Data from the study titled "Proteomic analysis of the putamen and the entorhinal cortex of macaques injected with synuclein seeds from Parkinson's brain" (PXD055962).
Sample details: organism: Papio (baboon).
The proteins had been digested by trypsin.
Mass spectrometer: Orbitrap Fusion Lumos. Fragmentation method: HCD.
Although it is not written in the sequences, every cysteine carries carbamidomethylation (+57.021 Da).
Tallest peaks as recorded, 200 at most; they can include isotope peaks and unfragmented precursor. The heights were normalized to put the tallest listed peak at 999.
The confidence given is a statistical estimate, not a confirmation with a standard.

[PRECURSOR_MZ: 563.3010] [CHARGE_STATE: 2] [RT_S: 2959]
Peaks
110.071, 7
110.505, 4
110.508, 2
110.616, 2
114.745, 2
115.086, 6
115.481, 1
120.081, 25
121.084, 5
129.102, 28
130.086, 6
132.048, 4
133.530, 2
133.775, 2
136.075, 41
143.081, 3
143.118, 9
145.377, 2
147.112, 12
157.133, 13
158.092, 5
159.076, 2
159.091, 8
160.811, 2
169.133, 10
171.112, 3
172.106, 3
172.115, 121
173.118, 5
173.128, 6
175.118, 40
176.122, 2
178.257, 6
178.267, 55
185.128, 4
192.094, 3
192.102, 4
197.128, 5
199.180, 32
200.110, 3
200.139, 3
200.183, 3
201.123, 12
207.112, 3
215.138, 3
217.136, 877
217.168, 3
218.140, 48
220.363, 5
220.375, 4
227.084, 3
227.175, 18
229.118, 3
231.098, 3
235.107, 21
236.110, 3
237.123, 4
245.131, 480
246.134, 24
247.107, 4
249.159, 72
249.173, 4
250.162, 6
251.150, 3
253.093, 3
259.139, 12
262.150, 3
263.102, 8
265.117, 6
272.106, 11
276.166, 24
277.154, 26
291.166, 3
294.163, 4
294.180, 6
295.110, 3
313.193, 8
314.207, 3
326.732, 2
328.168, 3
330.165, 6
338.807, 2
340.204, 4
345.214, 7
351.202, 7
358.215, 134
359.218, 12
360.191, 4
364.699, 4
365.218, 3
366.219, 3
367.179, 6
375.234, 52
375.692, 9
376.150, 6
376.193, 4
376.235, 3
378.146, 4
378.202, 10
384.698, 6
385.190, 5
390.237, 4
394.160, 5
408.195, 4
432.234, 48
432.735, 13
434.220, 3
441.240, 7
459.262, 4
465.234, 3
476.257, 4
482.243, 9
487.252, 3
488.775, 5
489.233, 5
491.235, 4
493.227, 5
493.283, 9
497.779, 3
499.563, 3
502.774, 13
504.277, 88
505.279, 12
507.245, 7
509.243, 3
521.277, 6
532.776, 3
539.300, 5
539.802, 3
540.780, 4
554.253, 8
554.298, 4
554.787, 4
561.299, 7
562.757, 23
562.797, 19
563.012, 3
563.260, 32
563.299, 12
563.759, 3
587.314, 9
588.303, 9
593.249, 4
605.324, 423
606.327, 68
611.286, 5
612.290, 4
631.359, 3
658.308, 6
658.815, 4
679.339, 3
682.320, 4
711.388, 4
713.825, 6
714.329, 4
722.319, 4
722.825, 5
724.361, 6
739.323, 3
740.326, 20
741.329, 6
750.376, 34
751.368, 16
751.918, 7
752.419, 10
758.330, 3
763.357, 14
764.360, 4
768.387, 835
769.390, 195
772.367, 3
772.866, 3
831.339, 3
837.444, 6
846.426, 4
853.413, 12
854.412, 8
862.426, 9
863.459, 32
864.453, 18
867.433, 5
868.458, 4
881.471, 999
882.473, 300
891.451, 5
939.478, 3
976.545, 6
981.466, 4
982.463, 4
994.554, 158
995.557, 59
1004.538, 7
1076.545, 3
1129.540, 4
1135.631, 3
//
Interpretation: MLLYTEVTR
Probability correct: 0.99
Matched intensity: 85%; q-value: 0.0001; Observed mass: 1124.587 Da; Order not fixed by the main ion series: none
Interpreted peaks: 175.118: y1, 276.166: y2, 375.234: y3, 504.277: y4, 605.324: y5, 768.387: y6, 384.698: y6^2, 881.471: y7, 441.240: y7^2, 994.554: y8, 497.779: y8^2, 245.131: b2, 358.215: b3, 521.277: b4, 751.368: b6, 158.092: y1-NH3, 259.139: y2-NH3, 487.252: y4-NH3, 587.314: y5-H2O, 588.303: y5-NH3, 294.163: y5-H2O^2, 750.376: y6-H2O, 375.692: y6-H2O^2, 863.459: y7-H2O, 432.234: y7-H2O^2, 976.545: y8-H2O, 488.775: y8-H2O^2, 340.204: b3-H2O, 217.136: a2, 493.283: a4, 554.298: parent-H2O^2, 554.787: parent-NH3^2, 563.299: parent^2, 173.128: int. VT-CO, 199.180: int. LL-CO, 201.123: int. VT, 227.175: int. LL, 229.118: int. EV, 231.098: int. TE, 237.123: int. YT-CO, 247.107: int. YT-H2O, 249.159: int. LY-CO, 265.117: int. YT, 277.154: int. LY, 330.165: int. TEV, 360.191: int. LYT-H2O, 376.150: int. YTE-H2O, 378.202: int. LYT, 390.237: int. LLY, 394.160: int. YTE, 493.227: int. YTEV, 507.245: int. LYTE, 136.075: immonium Y, 176.122: y1 M+1, 200.183: int. LL-CO M+1, 218.140: a2 M+1, 246.134: b2 M+1, 250.162: int. LY-CO M+1, 359.218: b3 M+1, 376.193: y6-H2O^2 M+1, 432.735: y7-H2O^2 M+1, 505.279: y4 M+1, 606.327: y5 M+1, 769.390: y6 M+1, 882.473: y7 M+1, 995.557: y8 M+1